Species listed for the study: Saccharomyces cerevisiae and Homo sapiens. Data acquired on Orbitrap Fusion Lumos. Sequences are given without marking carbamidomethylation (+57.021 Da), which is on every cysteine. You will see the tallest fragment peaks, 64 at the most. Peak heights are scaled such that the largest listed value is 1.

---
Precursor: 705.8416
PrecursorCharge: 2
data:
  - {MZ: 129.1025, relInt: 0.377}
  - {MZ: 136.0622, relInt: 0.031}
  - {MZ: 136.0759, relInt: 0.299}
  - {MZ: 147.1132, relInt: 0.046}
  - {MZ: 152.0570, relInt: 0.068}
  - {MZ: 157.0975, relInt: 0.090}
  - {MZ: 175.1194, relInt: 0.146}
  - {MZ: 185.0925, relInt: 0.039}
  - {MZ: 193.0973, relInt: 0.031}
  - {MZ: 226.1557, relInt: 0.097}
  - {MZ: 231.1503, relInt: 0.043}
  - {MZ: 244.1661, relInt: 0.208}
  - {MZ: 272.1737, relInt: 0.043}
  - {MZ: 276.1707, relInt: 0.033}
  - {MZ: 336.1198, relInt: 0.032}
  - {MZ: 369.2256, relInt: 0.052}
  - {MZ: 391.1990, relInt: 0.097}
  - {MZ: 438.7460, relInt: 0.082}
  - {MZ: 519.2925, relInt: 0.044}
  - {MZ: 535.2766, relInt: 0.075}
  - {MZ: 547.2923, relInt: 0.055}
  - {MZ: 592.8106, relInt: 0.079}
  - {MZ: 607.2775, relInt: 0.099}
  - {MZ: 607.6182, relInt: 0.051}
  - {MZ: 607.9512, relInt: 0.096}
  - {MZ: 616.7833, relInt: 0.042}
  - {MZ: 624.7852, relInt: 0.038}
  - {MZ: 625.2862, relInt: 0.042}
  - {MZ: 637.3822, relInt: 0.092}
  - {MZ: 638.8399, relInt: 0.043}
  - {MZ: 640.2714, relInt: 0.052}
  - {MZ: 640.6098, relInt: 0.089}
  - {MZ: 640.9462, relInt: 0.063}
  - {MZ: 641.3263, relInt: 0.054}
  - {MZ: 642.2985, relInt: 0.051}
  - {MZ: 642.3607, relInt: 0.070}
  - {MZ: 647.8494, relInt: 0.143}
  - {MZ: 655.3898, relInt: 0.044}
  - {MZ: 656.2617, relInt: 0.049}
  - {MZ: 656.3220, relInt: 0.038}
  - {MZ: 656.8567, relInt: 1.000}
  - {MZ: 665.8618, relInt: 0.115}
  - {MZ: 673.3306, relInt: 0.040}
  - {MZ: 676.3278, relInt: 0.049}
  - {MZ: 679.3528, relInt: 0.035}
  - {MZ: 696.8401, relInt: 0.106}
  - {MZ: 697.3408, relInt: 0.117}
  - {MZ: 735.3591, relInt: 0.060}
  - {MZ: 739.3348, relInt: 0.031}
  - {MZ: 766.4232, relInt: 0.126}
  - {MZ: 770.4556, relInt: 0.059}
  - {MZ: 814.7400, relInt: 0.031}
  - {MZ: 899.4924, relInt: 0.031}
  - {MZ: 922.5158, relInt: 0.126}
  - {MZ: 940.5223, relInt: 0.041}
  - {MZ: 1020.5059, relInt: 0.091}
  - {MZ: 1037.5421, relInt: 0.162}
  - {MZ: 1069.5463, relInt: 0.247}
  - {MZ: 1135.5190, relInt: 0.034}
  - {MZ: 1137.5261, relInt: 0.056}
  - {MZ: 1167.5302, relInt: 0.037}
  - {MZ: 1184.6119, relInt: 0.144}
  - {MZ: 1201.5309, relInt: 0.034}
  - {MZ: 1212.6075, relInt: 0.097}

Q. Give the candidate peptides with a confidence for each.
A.
#1 KFDGVEGPRT[Phospho]PK, probability 0.99

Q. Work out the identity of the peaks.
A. 147.11 y1 | 244.17 y2 | 735.36 y6 | 1020.51 y9 | 1135.52 y10 | 276.17 b2 | 391.20 b3 | 547.29 b5 | 676.33 b6 | 1167.53 b10 | 129.10 y1-H2O | 226.16 y2-H2O | 637.38 y6-H3PO4 | 766.42 y7-H3PO4 | 922.52 y9-H3PO4 | 1037.54 y10-H3PO4 | 1184.61 y11-H3PO4 | 592.81 y11-H3PO4^2+ | 1069.55 b10-H3PO4 | 535.28 b10-H3PO4^2+ | 519.29 a5 | 656.86 parent-H3PO4^2+ | 696.84 parent-H2O^2+ | 697.34 parent-NH3^2+ | 157.10 int GV